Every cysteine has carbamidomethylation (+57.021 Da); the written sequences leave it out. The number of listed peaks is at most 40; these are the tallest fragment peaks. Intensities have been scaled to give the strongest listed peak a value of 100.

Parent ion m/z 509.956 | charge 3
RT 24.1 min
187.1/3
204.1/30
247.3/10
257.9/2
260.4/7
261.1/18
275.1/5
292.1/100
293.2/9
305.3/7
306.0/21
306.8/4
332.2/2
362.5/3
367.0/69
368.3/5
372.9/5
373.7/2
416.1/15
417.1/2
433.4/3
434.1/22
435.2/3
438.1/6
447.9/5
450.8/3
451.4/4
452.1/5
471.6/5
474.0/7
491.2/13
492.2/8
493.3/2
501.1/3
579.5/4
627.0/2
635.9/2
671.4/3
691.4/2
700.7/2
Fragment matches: 579.5 (y10²⁺), 635.9 (y11²⁺), 671.4 (y12²⁺), 187.1 (b2), 691.4 (b13²⁺)
Sequence: DAALKALEVARNEK (very likely)
PTMs: none
Formula: C65H114N20O22
Monoisotopic mass: 1526.8417 Da
Matched intensity: 3%
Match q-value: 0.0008
Protein match: Isoleucine--tRNA ligase (ileS, A0A2T5IR36)
Location: 805-818
Measured neutral mass: 1526.846 Da
Stretches of unproven order: D1-A2, K5-E13

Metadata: The origin of the sample is Trichococcus patagoniensis. Conditions of this sample: strain: DSM 18806T; material: cells; treatment: growth at 30 °C; extract: French press lysate, in-gel tryptic digest; fraction: gel slice a. Protease for the digest: trypsin. Measured on LTQ Orbitrap (CID). Expect fragment mass errors of up to 0.5 m/z.